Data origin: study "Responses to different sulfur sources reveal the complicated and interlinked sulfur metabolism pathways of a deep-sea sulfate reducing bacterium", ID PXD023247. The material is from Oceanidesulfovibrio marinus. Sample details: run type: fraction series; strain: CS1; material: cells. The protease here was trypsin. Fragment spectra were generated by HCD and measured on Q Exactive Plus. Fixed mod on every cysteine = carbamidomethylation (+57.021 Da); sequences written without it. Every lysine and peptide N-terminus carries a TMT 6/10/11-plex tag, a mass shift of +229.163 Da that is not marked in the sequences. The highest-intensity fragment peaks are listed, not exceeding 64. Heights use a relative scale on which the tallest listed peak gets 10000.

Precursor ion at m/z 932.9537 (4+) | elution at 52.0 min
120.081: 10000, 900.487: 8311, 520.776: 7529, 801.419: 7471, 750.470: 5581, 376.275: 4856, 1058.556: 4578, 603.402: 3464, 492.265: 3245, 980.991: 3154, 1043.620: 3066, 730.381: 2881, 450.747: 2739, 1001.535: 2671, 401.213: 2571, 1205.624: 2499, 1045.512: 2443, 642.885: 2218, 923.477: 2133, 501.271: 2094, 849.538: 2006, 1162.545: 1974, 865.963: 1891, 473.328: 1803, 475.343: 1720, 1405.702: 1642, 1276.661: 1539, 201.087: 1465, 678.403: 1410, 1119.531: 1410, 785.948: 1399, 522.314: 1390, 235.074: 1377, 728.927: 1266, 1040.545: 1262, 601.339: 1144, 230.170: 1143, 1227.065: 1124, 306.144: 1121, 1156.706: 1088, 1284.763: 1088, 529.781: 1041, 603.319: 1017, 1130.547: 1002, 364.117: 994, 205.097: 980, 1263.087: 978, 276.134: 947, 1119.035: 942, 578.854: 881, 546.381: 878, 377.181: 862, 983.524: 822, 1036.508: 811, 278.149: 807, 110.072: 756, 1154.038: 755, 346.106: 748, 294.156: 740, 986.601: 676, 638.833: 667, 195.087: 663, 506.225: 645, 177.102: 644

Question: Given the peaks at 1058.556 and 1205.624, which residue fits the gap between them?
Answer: Taking the difference yields 147.068, in agreement with phenylalanine (F), residue mass 147.068.

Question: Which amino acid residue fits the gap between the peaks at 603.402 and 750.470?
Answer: Peak-to-peak difference 147.068; matches phenylalanine (F), residue mass 147.068.

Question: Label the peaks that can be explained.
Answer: y1 +K (376.275) | y2 +V (475.343) | y3 +A (546.381) | y4 +G (603.402) | y5 +F (750.470) | y6 +V (849.538) | y7 +H (986.601) | y8 +G (1043.620) | y8++ (522.314) | y9 +I (1156.706) | y9++ (578.854) | y11 +GA (1284.763) | y11++ (642.885) | y12++ +A (678.403) | y13++ +T (728.927) | y14++ +N (785.948) | y15++ +C (865.963) | y16++ +D (923.477) | y17++ +D (980.991) | y18++ +E (1045.512) | y19++ +M[+15.9949] (1119.035) | y20++ +S (1162.545) | y21++ +E (1227.065) | b3 +ELE (601.339) | b4 +E (730.381) | b5 +A (801.419) | b6 +V (900.487) | b7 +T (1001.535) | b8 +G (1058.556) | b9 +F (1205.624) | b10 +A (1276.661) | b11 +E (1405.702) | y18-H2O++ (1036.508) | y20-CH4SO++ (1130.547) | y20-NH3++ (1154.038) | b7-H2O (983.524) | b8-H2O (1040.545) | int GF-CO (177.102) | int GH (195.087) | int EA (201.087) | int GF (205.097) | int SM[+15.9949] (235.074) | int GFA (276.134) | int GHV (294.156) | int TGF (306.144) | int ESM[+15.9949]-H2O (346.106) | int ESM[+15.9949] (364.117) | int TGFA (377.181) | H immonium (110.072) | F immonium (120.081) | intact tag (230.170) | y19++ isotope (1119.531)

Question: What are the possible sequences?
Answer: {"ELEEAVTGFAESM[+15.9949]EDDCNTAGAIGHVFGAVK": "99%"}